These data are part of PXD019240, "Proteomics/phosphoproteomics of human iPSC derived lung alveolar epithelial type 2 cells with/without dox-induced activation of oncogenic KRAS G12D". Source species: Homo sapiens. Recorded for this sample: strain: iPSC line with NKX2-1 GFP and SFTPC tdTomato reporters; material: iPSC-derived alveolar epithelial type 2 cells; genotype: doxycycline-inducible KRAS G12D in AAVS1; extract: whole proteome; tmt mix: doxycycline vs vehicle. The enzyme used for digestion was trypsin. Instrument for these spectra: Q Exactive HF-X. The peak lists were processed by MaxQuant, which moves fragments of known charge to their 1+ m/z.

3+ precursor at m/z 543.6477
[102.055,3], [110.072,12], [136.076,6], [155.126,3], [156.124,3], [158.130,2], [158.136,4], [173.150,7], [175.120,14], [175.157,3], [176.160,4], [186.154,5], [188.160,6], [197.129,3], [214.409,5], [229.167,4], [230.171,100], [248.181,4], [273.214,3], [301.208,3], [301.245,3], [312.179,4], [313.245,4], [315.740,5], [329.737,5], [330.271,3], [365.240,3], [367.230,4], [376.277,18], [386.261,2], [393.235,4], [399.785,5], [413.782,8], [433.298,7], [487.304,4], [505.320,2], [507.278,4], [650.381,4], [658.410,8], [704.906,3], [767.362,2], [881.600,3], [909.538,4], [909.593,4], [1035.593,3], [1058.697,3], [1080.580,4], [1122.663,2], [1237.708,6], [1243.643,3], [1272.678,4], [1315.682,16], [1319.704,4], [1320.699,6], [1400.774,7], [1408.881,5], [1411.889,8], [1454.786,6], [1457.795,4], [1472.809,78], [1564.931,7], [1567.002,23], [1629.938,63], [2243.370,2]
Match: (+229.16)-YNMEK(+229.16)EK(+229.16)
Assignment confidence: fairly high, 90%
Modified residues: a TMT 6/10/11-plex tag on the N-terminus, a TMT 6/10/11-plex tag on K5 and a TMT 6/10/11-plex tag on K7; Elemental formula: C64[13C]12H124N13[15N]3O20S; Matched intensity: 26%; Bond coverage: 5 of 6; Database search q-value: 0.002; Observed mass: 1627.921 Da
Peak identities: tag ion 230.171; y1+ 376.277; Y immonium 136.076; b1+ 393.235; y2-H2O+ 487.304; b2+ 507.278; a1+ 365.240; E immonium 102.055; b4+ 767.362; y5+ 1122.663; y2+ 505.320